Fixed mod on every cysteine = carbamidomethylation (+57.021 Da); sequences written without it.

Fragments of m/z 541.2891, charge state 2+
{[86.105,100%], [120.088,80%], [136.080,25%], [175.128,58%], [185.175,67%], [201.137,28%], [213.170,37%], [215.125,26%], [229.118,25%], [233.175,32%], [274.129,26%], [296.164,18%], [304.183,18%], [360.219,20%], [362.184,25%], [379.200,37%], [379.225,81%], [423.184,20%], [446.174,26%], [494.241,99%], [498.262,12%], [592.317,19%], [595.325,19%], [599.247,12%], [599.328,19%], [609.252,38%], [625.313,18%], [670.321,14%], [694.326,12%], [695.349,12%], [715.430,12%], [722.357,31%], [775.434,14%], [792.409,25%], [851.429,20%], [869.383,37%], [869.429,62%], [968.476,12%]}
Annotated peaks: 379.200 = y3+ +GFR, 494.241 = y4+ +D, 609.252 = y5+ +D, 722.357 = y6+ +L, 869.429 = y7+ +F, 968.476 = y8+ +V, 360.219 = b3+ +IVF, 362.184 = y3-NH3+, 851.429 = y7-H2O+
Best match: IVFLDDGFR
Certainty: 99%
Other candidates: nothing close
Mods: none
Elemental formula: C51H76N12O14
Monoisotopic mass: 1080.5604 Da
Share of listed intensity explained: 28%
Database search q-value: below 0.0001
Protein: Tetraacyldisaccharide 4'-kinase (lpxK, O25095)
Position in protein: 146-154
Protein's organism: Helicobacter pylori
Measured neutral mass: 1080.564 Da
Stretches of unproven order: G7-R9

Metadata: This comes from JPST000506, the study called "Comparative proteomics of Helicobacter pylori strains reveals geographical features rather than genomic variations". The sample: organism: Helicobacter pylori. The digestion used trypsin.